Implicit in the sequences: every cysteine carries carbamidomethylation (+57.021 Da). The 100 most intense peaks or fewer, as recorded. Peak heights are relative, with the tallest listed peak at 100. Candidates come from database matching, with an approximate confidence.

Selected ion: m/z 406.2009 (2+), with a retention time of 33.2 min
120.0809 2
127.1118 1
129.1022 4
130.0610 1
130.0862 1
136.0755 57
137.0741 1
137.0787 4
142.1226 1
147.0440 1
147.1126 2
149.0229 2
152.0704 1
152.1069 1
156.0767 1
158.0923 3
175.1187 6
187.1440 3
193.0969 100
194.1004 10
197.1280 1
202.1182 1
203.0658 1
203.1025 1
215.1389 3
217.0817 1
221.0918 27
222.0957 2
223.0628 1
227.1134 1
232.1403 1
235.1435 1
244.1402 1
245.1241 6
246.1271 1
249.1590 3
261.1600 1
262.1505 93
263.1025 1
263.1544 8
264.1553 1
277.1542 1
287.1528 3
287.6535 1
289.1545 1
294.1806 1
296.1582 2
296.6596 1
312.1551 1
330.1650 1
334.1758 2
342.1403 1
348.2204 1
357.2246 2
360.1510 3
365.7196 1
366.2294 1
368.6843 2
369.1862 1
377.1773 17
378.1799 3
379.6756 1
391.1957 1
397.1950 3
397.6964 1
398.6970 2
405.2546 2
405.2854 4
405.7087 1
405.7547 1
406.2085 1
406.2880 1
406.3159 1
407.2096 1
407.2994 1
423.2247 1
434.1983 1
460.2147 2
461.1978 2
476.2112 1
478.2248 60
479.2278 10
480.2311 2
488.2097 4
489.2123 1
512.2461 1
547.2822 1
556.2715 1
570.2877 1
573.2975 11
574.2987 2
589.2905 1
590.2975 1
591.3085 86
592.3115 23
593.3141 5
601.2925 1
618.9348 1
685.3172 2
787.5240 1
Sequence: GYLTDSR (confidence 99%)
Elemental formula: C34H54N10O13 | Theoretical neutral mass: 810.3872 Da | Backbone bonds with an ion: 5 of 6 | Organism: Candida albicans | Measured neutral mass: 810.387 Da
Fragment ions: a2 = 193.0969, y2 = 262.1505, y5 = 591.3085, y4 = 478.2248, imm. Y = 136.0755, b2 = 221.0918, y5 M+1 = 592.3115, y3 = 377.1773, y5-H2O = 573.2975, y4 M+1 = 479.2278, a2 M+1 = 194.1004, y2 M+1 = 263.1544, y1 = 175.1187, y2-NH3 = 245.1241, y5 M+2 = 593.3141, imm. Y M+1 = 137.0787, internal LT-CO = 187.1440, internal LT = 215.1389, internal YL-CO = 249.1590, y1-NH3 = 158.0923, y5-H2O^2 = 287.1528, y3-NH3 = 360.1510, precursor-H2O^2 = 397.1950, y3 M+1 = 378.1799, y5-H2O M+1 = 574.2987, b2 M+1 = 222.0957, y5^2 = 296.1582, b3 = 334.1758, y6-H2O^2 = 368.6843, y4-NH3 = 461.1978, y4 M+2 = 480.2311, y4-H2O = 460.2147, internal LTD-H2O = 312.1551, y2-H2O = 244.1402, y6-H2O^2 M+1 = 369.1862, y2 M+2 = 264.1553, y2-NH3 M+1 = 246.1271, internal LTD = 330.1650, internal TD = 217.0817, precursor-H2O^2 M+1 = 397.6964, internal LT-H2O = 197.1280, y5^2 M+1 = 296.6596, y5-H2O^2 M+1 = 287.6535, internal YL = 277.1542, internal DS = 203.0658

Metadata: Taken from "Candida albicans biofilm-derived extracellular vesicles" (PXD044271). Sample from Candida albicans. Experimental condition: strain: SC5314; material: biofilm-derived extracellular vesicles; medium: RPMI 1640 with HEPES; time: 48 h biofilm growth. Proteolytic enzyme: trypsin. Recorded on Q Exactive HF.